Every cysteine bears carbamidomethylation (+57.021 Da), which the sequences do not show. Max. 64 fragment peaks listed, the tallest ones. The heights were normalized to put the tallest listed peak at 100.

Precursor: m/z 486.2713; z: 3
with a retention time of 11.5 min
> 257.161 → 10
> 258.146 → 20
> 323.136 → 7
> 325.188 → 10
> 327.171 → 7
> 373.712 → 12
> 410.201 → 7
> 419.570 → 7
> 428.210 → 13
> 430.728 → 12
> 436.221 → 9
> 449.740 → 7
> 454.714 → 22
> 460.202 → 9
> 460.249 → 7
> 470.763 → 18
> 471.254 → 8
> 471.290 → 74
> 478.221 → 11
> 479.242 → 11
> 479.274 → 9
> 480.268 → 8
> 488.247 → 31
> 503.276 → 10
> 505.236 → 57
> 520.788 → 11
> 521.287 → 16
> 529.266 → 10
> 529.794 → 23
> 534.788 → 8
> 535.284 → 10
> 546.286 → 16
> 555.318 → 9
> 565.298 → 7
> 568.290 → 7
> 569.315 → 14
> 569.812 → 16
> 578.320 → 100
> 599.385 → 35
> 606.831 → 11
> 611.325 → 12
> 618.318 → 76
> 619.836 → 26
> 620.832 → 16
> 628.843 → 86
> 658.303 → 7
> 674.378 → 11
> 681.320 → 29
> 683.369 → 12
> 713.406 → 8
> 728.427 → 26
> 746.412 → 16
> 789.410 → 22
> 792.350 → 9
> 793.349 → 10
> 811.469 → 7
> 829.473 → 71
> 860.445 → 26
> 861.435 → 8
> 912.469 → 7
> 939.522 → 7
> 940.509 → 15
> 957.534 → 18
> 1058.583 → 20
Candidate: TVTPTQTEKPVQK
How sure: very high, 99%
Molecular formula: C63H109N17O22 | Explained intensity: 51% | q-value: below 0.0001 | Neutral mass: 1455.792 Da | Order not fixed by the main ion series: T1-V2, P10-K13
Fragment annotation:
mz,ion
257.161,y2-H2O+
258.146,y2-NH3+
325.188,int(PVQ)
428.210,int(TPTQ)
460.202,int(TQTE)
471.290,y4+
479.274,y8++
480.268,precursor-H2O+++
520.788,y9-H2O++
529.794,y9++
569.315,y10-H2O++
569.812,y10-NH3++
578.320,y10++
599.385,y5+
619.836,y11-H2O++
628.843,y11++
728.427,y6+
811.469,y7-H2O+
829.473,y7+
939.522,y8-H2O+
940.509,y8-NH3+
957.534,y8+
1058.583,y9+

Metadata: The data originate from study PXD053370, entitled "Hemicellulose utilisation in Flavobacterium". Sample: Flavobacterium sp. F52. Recorded for this sample: strain: DSM2064 (UW101); material: whole cells; medium: minimal A medium with glucose. Proteins were digested with trypsin. Acquisition instrument: Orbitrap Fusion.